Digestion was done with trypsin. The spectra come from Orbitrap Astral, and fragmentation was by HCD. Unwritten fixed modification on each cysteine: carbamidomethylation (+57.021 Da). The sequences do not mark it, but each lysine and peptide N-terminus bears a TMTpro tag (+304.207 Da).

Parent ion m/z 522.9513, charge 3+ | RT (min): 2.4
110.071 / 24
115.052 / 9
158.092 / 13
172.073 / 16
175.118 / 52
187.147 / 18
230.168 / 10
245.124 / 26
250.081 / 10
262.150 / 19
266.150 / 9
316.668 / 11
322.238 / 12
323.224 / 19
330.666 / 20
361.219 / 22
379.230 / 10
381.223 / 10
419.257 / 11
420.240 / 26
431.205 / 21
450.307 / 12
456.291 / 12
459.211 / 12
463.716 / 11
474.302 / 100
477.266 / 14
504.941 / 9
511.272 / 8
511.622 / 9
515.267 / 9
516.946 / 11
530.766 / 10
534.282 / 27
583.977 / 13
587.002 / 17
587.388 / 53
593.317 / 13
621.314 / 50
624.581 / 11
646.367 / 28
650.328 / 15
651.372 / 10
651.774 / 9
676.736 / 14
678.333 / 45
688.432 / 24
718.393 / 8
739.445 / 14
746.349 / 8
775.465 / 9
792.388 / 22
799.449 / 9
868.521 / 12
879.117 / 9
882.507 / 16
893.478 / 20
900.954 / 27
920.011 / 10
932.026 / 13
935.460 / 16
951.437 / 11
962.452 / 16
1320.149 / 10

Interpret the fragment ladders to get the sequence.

A neutral mass of 1565.832 Da follows from the precursor at m/z 522.9513 with charge 3+.

y ions: C-terminus first, starting mass water plus a proton (19.018):
y1 175.118: +156.100 = R
y2 262.150: +87.032 = S
y3 361.219: +99.069 = V
y4 474.302: +113.083 = L/I
y5 587.388: +113.086 = L/I
y6 688.432: +101.044 = T
y7 775.465: +87.033 = S
Intact peptide (MH+) less the final y ion: 791.37 = a gap of unknown composition

b series | from N-terminus | start H+ (1.007):
b1 420.240: +419.233 = D with the terminal +304.21
b2 477.266: +57.026 = G
b3 534.282: +57.016 = G
b4 621.314: +87.032 = S
b5 678.333: +57.019 = G

The complement of y 775.465 lies 114.05 from b 678.333: N

Matched to DGGSGNSTIIVSR, 1565.833 Da calc. The mass differences alone cannot distinguish L from I.

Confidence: 99%
Matched peaks:
175.12,y1
262.15,y2
361.22,y3
474.30,y4
587.39,y5
688.43,y6
775.47,y7
420.24,b1
477.27,b2
534.28,b3
621.31,b4
678.33,b5
158.09,y1-NH3
245.12,y2-NH3
456.29,y4-H2O
379.23,y7-H2O^2
962.45,b8-H2O
593.32,a4
516.95,prec-H2O^3
115.05,internal GG